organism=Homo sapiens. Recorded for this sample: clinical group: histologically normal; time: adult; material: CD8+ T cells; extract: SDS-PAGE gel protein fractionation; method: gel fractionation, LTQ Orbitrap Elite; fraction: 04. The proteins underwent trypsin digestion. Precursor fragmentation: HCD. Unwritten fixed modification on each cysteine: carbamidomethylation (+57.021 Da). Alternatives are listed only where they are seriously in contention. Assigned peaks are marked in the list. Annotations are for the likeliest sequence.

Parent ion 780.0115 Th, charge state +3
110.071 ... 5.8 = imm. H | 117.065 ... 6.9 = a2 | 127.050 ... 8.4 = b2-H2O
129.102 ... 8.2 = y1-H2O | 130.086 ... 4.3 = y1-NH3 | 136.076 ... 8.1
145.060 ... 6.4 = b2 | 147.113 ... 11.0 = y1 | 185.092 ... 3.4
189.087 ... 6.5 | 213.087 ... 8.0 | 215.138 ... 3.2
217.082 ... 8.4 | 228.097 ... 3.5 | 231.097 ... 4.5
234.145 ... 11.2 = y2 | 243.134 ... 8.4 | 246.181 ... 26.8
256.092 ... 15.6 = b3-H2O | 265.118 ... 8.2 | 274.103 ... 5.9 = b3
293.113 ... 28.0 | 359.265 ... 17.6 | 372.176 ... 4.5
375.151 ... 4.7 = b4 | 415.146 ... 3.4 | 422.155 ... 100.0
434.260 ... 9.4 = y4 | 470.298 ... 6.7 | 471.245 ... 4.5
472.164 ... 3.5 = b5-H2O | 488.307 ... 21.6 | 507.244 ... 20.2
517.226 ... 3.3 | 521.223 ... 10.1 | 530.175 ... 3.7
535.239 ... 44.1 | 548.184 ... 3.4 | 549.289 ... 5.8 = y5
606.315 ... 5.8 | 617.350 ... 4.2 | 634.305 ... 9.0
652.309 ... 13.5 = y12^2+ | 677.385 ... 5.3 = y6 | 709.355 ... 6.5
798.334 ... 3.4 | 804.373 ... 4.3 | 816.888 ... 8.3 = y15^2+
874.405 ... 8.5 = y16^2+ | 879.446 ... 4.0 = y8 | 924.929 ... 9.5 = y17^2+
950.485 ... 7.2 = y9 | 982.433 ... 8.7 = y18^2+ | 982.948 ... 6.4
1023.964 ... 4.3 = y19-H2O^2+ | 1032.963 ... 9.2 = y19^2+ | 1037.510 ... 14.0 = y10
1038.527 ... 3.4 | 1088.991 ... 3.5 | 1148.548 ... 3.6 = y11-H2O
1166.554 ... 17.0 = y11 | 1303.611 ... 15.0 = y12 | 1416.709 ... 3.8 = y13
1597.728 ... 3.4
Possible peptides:
1. GSETDTDSEIHESASDKDSLSK (confident)
Mods: none; Chemical formula: C92H148N26O45; Monoisotopic mass: 2337.0092 Da; Matched intensity: 37%; Bond coverage: 17 of 21; Taxon: Homo sapiens; Neutral mass: 2337.013 Da; Stretches of unproven order: G1-S2, S8-E9, S15-D16, S19-L20